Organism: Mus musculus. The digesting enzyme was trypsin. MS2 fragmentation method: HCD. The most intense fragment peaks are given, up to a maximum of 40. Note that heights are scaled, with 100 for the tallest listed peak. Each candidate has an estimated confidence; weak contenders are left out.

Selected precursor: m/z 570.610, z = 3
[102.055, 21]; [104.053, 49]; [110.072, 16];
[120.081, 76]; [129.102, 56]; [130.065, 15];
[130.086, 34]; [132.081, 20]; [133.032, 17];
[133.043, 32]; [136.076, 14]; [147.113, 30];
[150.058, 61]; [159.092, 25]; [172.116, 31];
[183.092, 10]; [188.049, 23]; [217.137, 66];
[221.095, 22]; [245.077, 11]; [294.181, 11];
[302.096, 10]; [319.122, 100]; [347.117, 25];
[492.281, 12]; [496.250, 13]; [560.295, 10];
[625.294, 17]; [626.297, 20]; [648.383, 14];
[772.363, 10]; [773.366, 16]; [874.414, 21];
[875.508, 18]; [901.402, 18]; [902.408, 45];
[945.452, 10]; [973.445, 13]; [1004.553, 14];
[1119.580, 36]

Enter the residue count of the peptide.
13 residues in total.

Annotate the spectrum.
147.11 y1, 294.18 y2, 492.28 y4, 648.38 y5, 875.51 y7, 1004.55 y8, 1119.58 y9, 560.30 y9^2, 347.12 b2, 129.10 y1-H2O, 130.09 y1-NH3, 133.04 a1, 319.12 a2, 245.08 internal DE, 102.06 imm(E), 104.05 imm(M), 120.08 imm(F), 159.09 imm(W)

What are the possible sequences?
#1 C[+57.0215]WMIDENIRPTFK [0.99]

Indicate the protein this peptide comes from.
Receptor tyrosine-protein kinase erbB-3 (Erbb3, Q61526), residues 945 to 957.